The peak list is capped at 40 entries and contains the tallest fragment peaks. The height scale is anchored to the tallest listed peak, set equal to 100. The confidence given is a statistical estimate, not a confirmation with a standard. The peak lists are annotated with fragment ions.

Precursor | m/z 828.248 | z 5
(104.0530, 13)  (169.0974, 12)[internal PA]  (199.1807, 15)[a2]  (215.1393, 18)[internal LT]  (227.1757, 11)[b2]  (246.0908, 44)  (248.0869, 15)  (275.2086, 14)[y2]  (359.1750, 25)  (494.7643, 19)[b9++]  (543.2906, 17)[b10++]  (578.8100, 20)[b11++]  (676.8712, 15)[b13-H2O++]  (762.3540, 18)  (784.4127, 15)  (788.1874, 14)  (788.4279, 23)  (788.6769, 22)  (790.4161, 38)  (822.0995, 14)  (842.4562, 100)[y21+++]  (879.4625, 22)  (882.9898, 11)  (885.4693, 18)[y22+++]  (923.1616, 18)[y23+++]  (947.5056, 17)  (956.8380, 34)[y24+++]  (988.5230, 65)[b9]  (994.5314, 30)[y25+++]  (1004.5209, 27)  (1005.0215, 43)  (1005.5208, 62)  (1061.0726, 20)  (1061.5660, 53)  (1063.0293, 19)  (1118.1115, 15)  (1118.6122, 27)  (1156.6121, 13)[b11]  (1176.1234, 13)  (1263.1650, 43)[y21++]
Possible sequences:
- LLPHLNEGNPALTLEPQLDDDERKLLHSFQLLSDKK 0.90
Monoisotopic mass: 4136.1906 Da | Intensity explained: 45% | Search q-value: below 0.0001 | Source protein: Ribosome-binding ATPase YchF (ychF, B2UNH1) | Organism: Akkermansia muciniphila | Observed mass: 4136.204 Da | Order taken from the database: P3-N9, P16-D34

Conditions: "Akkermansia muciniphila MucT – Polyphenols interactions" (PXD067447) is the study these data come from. Species of origin: Akkermansia muciniphila ATCC BAA-835. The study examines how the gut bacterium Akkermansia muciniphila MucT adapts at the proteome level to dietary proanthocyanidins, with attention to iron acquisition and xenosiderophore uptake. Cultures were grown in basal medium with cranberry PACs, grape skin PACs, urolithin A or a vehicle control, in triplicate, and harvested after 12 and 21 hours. Recorded for this sample: strain: MucT (ATCC BAA-835); material: cells; medium: basal medium; treatment: vehicle control; time: 12 h. Proteolysis: trypsin. Instrument = Orbitrap Exploris 480; fragmentation = HCD.